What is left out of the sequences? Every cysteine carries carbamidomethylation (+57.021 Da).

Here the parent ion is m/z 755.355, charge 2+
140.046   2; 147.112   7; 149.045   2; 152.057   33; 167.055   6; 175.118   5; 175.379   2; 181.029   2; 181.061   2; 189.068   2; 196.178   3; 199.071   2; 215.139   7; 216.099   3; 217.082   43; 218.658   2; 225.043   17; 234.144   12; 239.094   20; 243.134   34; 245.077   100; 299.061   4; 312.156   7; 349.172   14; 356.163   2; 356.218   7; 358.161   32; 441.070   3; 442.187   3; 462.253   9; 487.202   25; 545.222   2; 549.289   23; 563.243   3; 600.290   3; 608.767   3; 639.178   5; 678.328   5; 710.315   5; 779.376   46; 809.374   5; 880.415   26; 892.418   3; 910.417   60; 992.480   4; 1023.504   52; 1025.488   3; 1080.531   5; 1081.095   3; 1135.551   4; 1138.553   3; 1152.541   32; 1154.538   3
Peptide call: DELELMTESLDSK
Match confidence: 99%
Formula: C62H104N14O27S | Taxon: Caenorhabditis elegans | Precursor neutral mass: 1508.695 Da
Peaks accounted for:
mz,ion
147.112,y1
234.144,y2
349.172,y3
462.253,y4
549.289,y5
678.328,y6
779.376,y7
910.417,y8
1023.504,y9
1152.541,y10
245.077,b2
358.161,b3
487.202,b4
600.290,b5
217.082,a2
215.139,internal EL-CO
243.134,internal EL
356.218,internal LEL

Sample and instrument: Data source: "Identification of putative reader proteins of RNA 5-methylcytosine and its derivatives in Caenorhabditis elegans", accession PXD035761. The sample material stems from Caenorhabditis elegans. Sample conditions: material: whole worm lysate, RNA bait pulldown; time: gravid adult; medium: NGM plates with E. coli HB101. The protease used was trypsin. Measured on Q Exactive. Note that fragments of known charge are reported as if singly charged.